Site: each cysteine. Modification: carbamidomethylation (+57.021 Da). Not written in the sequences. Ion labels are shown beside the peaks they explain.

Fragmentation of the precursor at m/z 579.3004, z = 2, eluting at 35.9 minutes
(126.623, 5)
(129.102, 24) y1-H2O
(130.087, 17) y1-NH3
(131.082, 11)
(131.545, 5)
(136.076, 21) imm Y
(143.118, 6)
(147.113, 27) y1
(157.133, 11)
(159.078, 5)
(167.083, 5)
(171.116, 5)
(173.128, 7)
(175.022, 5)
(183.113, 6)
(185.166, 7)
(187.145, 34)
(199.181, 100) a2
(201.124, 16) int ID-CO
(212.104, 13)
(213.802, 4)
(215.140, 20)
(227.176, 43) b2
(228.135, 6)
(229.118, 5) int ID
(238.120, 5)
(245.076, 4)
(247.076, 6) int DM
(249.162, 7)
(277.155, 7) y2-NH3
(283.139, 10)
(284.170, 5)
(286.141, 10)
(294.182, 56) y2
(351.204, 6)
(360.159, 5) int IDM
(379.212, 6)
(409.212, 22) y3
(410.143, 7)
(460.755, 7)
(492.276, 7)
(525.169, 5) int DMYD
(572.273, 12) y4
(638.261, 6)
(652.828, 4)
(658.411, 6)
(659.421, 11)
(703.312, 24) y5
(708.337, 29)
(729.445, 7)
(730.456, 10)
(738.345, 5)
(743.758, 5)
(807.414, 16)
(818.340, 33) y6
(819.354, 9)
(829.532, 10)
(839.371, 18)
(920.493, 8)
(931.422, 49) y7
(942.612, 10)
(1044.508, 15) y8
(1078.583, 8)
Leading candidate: ILIDMYDFK (confidence 0.99)
PTMs: none
Monoisotopic mass: 1156.5838 Da
Error: +2.1 ppm
Share of listed intensity explained: 55%
Backbone bonds with an ion: 8 of 8
Neutral mass: 1156.586 Da
Order not shown by the fragments: none

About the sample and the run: Conditions of this sample: organism: Plasmodium falciparum; strain: NF54; extract: streptavidin pull-down of biotinylated proteins; method: nanoLC-MS/MS Orbitrap Exploris 480 DDA positive mode. Digestion: trypsin. The spectra were recorded with HCD fragmentation.